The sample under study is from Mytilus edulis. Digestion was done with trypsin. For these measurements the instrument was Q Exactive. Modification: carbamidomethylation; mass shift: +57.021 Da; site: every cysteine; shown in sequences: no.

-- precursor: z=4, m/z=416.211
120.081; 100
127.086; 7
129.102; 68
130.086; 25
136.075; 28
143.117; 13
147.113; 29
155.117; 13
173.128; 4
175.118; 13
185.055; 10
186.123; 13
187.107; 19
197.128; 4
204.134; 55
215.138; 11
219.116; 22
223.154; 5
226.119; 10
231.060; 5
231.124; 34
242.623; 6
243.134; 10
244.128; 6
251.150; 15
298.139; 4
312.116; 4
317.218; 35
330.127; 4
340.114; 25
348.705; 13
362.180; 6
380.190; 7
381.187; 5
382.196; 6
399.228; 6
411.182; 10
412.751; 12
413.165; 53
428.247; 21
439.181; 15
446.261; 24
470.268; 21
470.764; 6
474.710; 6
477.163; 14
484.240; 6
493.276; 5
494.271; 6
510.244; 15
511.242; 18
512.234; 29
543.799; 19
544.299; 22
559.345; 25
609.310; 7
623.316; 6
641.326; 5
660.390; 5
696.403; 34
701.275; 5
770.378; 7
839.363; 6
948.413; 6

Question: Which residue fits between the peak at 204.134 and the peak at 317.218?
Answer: Subtraction gives 113.084, which matches the residue mass of leucine or isoleucine (L/I) (113.084).

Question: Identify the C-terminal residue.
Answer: Residue: lysine (K).

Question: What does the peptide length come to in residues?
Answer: It has 14 residues.

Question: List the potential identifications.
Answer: M[Oxidation]VDDVFDKHIEIGK (confidence 99%)

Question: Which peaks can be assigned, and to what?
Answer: immonium F at 120.08, y1-18 at 129.10, y1-17 at 130.09, y1 at 147.11, y2-18 at 186.12, y2-17 at 187.11, y2 at 204.13, internal IE-28 at 215.14, a2 at 219.12, internal HI-28 at 223.15, internal DD at 231.06, internal IE at 243.13, internal DK at 244.13, internal HI at 251.15, b3-64 at 298.14, y3 at 317.22, internal VDD at 330.13, y6^2 at 348.71, internal HIE-18 at 362.18, internal HIE at 380.19, internal DKH at 381.19, y7^2 at 412.75, b4-64 at 413.17, y4-18 at 428.25, y4 at 446.26, y8^2 at 470.27, b8-18^2 at 474.71, b4 at 477.16, internal HIEI at 493.28, internal DKHI at 494.27, b5-64 at 512.23, y9^2 at 543.80, y9^2 iso1 at 544.30, y5 at 559.35, y6 at 696.40, b8-18 at 948.41

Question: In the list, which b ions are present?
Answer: b4.

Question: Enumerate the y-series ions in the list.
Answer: y1, y2, y3, y4, y5, y6, y7, y8 and y9.

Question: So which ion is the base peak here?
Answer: The ion observed at m/z 120.081 is immonium F. It represents the immonium ion of phenylalanine.